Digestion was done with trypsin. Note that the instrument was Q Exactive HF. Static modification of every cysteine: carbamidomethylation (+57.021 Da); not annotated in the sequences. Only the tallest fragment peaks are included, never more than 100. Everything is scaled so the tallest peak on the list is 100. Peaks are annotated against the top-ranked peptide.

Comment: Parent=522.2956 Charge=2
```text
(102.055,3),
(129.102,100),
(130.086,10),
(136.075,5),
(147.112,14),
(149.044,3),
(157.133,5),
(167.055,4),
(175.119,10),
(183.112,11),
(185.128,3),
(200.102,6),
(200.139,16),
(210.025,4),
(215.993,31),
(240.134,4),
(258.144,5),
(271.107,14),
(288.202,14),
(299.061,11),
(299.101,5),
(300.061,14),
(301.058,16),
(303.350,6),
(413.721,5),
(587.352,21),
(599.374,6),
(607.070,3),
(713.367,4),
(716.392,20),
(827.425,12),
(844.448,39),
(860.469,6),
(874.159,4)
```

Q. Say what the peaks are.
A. immonium E (102.055); y1 (175.119); b2-NH3 (183.112); b2 (200.139); y2 (288.202); y7-H2O^2 (413.721); y5 (587.352); y6 (716.392); y7-NH3 (827.425); y7 (844.448)

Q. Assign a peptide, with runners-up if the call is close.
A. AKQEGIEIR (near certain)

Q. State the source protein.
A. Translation initiation factor IF-2 (infB, B9L6E4, Nautilia profundicola), residues 682 to 690.

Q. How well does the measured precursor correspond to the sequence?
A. The theoretical value, m/z 522.2958, yields a relative error of -0.4 ppm.